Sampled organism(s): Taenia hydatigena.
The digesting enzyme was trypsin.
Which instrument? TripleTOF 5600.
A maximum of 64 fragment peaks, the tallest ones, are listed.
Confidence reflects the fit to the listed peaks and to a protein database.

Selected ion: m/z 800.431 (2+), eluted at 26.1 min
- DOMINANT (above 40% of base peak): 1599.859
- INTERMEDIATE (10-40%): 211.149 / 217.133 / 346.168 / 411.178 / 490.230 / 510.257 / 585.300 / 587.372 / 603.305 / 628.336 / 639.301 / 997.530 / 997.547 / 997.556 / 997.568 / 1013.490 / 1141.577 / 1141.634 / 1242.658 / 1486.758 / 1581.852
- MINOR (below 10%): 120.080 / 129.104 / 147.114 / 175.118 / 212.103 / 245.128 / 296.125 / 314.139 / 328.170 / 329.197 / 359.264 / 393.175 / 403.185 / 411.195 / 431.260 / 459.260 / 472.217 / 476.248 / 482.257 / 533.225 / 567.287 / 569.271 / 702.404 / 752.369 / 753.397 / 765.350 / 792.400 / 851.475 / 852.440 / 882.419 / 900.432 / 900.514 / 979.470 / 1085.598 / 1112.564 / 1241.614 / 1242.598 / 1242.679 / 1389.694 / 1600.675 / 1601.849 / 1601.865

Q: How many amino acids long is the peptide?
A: It contains 15 residues.

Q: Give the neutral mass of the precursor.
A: 1598.847 Da; that is (m/z − 1.00728) times 2.

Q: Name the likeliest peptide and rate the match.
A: IPFTGSPPTDVELVK (very strong)

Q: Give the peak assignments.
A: {"immonium F": 120.080, "y1-H2O": 129.104, "y1": 147.114, "y3": 359.264, "FTGS internal": 393.175, "b4": 459.260, "PFTGS internal": 490.230, "PPTDV internal": 510.257, "b6-H2O": 585.300, "y5": 587.372, "b6": 603.305, "PPTDVE internal": 639.301, "y6": 702.404, "y8": 900.514, "y9": 997.556, "b10": 1013.490, "b11": 1112.564, "b12": 1241.614, "y12": 1242.658, "y14": 1486.758, "p": 1599.859}

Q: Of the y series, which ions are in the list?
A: y1, y3, y5, y6, y8, y9, y12 and y14.